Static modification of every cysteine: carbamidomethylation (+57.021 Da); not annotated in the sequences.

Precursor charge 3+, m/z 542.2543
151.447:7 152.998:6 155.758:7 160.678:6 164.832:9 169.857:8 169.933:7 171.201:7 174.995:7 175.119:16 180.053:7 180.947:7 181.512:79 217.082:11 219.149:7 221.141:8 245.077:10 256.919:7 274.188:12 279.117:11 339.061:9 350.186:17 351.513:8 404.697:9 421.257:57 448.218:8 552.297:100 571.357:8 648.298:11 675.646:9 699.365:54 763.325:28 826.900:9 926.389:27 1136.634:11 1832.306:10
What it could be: {"DEAKGFDYFMFVR": "almost certain"}
Theoretical neutral mass: 1623.7392 Da | Intensity explained: 59% | Cleavages seen: 8 of 12 | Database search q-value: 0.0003 | From protein: Uncharacterized protein (CHLRE_06g306550v5, A0A2K3DRE4) | Position in protein: 3-15 | Species: Chlamydomonas reinhardtii | Observed mass: 1623.741 Da | Order not fixed by the main ion series: D1-E2, A3-F6
Peaks accounted for: y1 at 175.119 | a2 at 217.082 | b2 at 245.077 | y2 at 274.188 | int. FM at 279.117 | y5++ at 350.186 | y3 at 421.257 | int. KGFD at 448.218 | y4 at 552.297 | b6 at 648.298 | y5 at 699.365 | b7 at 763.325 | b8 at 926.389

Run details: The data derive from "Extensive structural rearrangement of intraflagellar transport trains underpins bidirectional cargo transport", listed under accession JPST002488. organism=Chlamydomonas reinhardtii. Conditions of this sample: strain: CC-4422 (dhc1b-3, mt+); genotype: dhc1b-3 temperature-sensitive dynein-2 heavy chain mutant; material: cilia; treatment: 34 °C for 10 hours, in situ DSSO cross-linking; medium: Tris-acetate-phosphate (TAP); extract: DSSO cross-linked peptides, size exclusion chromatography fraction; fraction: SEC B12. Peptides were generated by digestion with trypsin. Which instrument? Orbitrap Eclipse.